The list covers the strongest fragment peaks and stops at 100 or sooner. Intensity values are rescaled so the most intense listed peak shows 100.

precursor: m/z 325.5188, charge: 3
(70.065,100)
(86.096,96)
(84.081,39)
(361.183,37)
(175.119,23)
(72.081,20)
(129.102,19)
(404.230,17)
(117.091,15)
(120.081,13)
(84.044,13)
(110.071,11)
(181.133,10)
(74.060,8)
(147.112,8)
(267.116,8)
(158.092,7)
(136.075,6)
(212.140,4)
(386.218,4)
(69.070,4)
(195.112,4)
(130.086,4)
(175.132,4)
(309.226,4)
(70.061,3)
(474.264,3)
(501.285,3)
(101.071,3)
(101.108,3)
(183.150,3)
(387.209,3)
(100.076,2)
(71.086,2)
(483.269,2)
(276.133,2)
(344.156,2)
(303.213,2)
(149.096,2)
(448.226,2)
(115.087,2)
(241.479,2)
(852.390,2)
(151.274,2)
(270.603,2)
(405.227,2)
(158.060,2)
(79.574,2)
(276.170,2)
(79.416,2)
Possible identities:
1) KFQPLGER 0.98
PTMs: none; Elemental formula: C44H71N13O12; Calculated mass: 973.5345 Da; Mass error: +0.1 ppm; Explained intensity: 69%; Backbone bonds with an ion: 5 of 7; Species: Helicobacter pylori; Neutral mass: 973.535 Da; Residues whose order the peaks leave open: K1-F2, G6-E7
Fragment assignments: immonium P 70.065 | immonium E-H2O 84.044 | immonium K-NH3 84.081 | immonium L/I 86.096 | immonium Q 101.071 | a1 101.108 | immonium F 120.081 | y1-NH3 158.092 | y1 175.119 | int(FQ) 276.133 | b2 276.170 | y3-NH3 344.156 | y3 361.183 | b3-H2O 386.218 | b3 404.230 | y4 474.264 | b4-H2O 483.269 | b4 501.285

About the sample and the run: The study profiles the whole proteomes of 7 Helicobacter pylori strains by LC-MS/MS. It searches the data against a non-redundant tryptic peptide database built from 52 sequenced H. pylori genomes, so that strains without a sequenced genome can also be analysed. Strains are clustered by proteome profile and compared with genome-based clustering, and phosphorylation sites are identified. Recorded for this sample: organism: Helicobacter pylori. Digested with trypsin.